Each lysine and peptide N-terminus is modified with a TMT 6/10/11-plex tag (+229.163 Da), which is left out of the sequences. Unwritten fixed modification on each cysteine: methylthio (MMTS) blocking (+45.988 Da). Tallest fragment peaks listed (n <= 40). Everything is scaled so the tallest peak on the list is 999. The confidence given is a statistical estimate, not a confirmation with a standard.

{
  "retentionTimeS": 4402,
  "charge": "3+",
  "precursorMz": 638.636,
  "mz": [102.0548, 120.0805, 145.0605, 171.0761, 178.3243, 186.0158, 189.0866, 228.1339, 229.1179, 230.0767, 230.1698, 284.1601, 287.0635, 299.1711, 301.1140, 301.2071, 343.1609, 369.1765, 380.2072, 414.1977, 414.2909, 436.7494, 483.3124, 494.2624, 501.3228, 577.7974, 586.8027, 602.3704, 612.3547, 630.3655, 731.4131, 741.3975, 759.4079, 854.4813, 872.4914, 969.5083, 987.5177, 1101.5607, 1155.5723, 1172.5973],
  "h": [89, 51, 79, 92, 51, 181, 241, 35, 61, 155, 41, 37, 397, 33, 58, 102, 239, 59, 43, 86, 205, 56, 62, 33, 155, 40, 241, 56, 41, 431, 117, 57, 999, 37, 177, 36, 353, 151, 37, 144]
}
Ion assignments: [(186.02, "y_1"), (287.06, "y_2"), (301.21, "b_1"), (414.29, "b_2"), (501.32, "b_3"), (630.37, "b_4"), (759.41, "b_5"), (872.49, "b_6"), (987.52, "b_7"), (1101.56, "b_8"), (1172.60, "b_9"), (189.09, "y_2-H3PO4"), (483.31, "b_3-H2O"), (612.35, "b_4-H2O"), (741.40, "b_5-H2O"), (854.48, "b_6-H2O"), (969.51, "b_7-H2O"), (1155.57, "b_9-NH3"), (602.37, "a_4"), (731.41, "a_5"), (228.13, "internal-LN"), (229.12, "internal-LD"), (230.08, "internal-DN"), (299.17, "internal-NAL"), (301.11, "internal-DNA"), (343.16, "internal-LDN"), (414.20, "internal-LDNA"), (102.05, "E immonium"), (230.17, "tag ion")]
First choice: AISEELDNALNDITS[Phospho]
Confidence: 85%
Next best: AISEELDNALNDIT[Phospho]S (15%)
The site of the modification is ambiguous.
Modifications: phosphorylation on S15 | Chemical formula: C74[13C]4H130N18[15N]O34P | Bonds covered: 11 of 14 | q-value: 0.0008 | Protein match: Tropomyosin beta chain (Tpm2, P58774) | Taxon: Mus musculus | Residues the ladder does not order: L10-I13

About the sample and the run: Taxon: Mus musculus. Sample details: strain: C57BL/6J; material: quadriceps muscle; extract: TiO2 phosphopeptide enrichment (acetyl-lysine flow-through); sex: female; mixed groups: young, aged, aged + Corylin, pooled reference. The protein sample was treated with trypsin for digestion. The measurements were made on Orbitrap Fusion Lumos.